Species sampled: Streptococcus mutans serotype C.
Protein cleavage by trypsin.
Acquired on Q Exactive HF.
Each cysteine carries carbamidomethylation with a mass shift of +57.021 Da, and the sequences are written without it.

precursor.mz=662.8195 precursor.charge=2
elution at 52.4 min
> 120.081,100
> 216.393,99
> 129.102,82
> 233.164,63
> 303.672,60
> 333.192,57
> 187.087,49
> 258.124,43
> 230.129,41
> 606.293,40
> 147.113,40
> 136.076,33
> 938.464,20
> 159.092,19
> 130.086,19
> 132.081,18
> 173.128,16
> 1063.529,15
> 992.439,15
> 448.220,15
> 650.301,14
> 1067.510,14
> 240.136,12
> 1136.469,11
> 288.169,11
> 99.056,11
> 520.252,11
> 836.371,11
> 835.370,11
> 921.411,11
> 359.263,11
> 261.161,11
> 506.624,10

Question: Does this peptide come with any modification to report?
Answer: None to report.

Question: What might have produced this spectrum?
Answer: AWEGFKGTDWK, secure

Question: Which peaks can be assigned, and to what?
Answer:
imm. F 120.081
y1-H2O 129.102
y1-NH3 130.086
y1 147.113
imm. W 159.092
a2 230.129
b2 258.124
y2 333.192
y3 448.220
y5 606.293
y8 938.464
b9 992.439
y9 1067.510

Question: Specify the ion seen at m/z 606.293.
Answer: The ion observed at m/z 606.293 is y5. It represents the last 5 residues (GTDWK), charge 1+.

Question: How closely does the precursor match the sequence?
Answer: The calculated m/z equals 662.8197; accordingly, the error equals -0.3 ppm.

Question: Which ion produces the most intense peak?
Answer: At m/z 120.081 the ion is imm. F, which denotes the immonium ion of phenylalanine.

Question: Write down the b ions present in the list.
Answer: b2 and b9.